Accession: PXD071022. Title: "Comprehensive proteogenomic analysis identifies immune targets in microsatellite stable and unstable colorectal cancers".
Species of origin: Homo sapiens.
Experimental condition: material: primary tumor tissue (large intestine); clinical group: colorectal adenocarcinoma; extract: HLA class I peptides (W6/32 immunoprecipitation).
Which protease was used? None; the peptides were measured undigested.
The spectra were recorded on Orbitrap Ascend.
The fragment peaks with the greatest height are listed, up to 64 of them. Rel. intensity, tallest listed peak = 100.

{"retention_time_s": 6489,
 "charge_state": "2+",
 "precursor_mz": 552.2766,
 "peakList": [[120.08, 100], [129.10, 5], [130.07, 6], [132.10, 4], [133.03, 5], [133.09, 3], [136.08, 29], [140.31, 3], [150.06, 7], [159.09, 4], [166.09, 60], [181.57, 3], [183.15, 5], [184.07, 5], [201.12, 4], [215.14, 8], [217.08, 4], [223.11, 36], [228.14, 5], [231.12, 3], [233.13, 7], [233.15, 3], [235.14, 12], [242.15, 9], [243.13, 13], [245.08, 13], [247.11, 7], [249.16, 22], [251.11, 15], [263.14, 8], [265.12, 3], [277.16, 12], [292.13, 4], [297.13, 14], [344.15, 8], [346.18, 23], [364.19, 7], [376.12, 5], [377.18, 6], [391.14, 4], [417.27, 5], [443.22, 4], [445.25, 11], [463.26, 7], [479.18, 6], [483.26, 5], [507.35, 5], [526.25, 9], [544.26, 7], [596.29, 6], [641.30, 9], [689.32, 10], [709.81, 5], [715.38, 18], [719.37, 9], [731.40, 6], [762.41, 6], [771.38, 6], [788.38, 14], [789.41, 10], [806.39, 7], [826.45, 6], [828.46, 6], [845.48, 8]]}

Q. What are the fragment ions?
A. y(1) +M = 150.06 | y(4) +VIT = 463.26 | b(2) +SY = 251.11 | b(3) +I = 364.19 | b(5) +NY = 641.30 | y(4)-18 = 445.25 | b(3)-18 = 346.18 | a(2) = 223.11 | int NYV = 377.18 | imm Y = 136.08

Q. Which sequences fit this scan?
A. SYINYVITM [very likely, 90%]

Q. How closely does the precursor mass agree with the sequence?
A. Calculated m/z 552.2757 implies an error of +1.6 ppm.

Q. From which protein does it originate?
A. Neurobeachin-like protein 1 (NBEAL1, Q6ZS30), residues 114 to 122.